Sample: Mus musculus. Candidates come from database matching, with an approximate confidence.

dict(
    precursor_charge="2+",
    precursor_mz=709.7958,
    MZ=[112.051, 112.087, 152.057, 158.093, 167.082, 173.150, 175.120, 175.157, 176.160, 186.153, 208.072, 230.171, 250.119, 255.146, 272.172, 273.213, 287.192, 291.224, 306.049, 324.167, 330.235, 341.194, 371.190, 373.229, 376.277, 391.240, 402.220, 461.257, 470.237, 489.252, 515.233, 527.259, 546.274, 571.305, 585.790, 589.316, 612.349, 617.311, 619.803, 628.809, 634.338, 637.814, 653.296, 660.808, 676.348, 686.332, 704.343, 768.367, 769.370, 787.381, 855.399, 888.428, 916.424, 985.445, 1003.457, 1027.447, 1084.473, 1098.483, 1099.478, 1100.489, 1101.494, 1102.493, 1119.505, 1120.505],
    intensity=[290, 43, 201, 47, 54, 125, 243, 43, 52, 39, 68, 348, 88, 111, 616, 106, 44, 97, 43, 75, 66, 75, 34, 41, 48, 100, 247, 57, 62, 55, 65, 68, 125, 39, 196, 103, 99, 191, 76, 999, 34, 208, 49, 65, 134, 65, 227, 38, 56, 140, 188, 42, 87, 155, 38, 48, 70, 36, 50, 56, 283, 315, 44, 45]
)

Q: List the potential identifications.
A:
1. [+229.1629]-GDSGASM[+15.9949]ES[+79.9663]PR - 99%

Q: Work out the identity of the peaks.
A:
112.087 → R-NH3 immonium
158.093 → y1-NH3
175.120 → y1
230.171 → intact tag
255.146 → y2-NH3
272.172 → y2
287.192 → b1
341.194 → y3-H3PO4
402.220 → b2
461.257 → a3
470.237 → y4-H3PO4
489.252 → b3
546.274 → b4
589.316 → a5
617.311 → b5
660.808 → precursor-H3PO4++
676.348 → a6
686.332 → b6-H2O
704.343 → b6
787.381 → b7-CH4SO
916.424 → b8-CH4SO

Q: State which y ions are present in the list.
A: y1 and y2.

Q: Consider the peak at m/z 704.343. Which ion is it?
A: The peak at m/z 704.343 is b6: the first 6 residues (GDSGAS), charge 1+.